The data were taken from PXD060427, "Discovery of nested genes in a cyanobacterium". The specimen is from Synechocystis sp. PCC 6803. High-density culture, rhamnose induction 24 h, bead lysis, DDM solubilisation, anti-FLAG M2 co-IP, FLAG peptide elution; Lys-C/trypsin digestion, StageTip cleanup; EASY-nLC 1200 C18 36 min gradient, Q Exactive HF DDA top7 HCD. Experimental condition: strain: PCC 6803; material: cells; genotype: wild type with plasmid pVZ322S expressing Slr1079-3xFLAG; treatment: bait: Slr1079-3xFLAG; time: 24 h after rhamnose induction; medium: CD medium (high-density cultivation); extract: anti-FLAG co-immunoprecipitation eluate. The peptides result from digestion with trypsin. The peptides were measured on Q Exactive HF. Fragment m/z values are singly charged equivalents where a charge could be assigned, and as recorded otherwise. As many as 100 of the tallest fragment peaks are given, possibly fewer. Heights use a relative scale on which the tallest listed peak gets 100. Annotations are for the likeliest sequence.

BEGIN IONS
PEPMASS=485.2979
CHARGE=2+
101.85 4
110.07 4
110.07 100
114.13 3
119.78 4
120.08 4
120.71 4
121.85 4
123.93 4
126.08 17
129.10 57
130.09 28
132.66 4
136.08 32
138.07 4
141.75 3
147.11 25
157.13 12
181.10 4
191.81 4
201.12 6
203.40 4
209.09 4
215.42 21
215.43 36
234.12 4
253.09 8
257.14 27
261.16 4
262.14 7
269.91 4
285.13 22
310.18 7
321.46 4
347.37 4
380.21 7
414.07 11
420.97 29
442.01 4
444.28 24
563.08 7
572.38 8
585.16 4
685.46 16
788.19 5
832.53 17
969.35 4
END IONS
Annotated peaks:
y1+ +K 147.11
y4+ +PSI 444.28
y5+ +K 572.38
y6+ +L 685.46
y7+ +F 832.53
b2+ +HF 285.13
y1-H2O+ 129.10
y1-NH3+ 130.09
b3-H2O+ 380.21
a2+ 257.14
SI internal 201.12
FL internal 261.16
immonium H 110.07
immonium F 120.08
Peptide call: HFLKPSIK 99%
Modified residues: none | Molecular formula: C47H76N12O10 | Monoisotopic mass: 968.5807 Da | Error: +0.5 ppm | Protein match: Fructose-bisphosphate aldolase class 2 (fbaA, Q55664) | Organism: Synechocystis sp. | Precursor neutral mass: 968.581 Da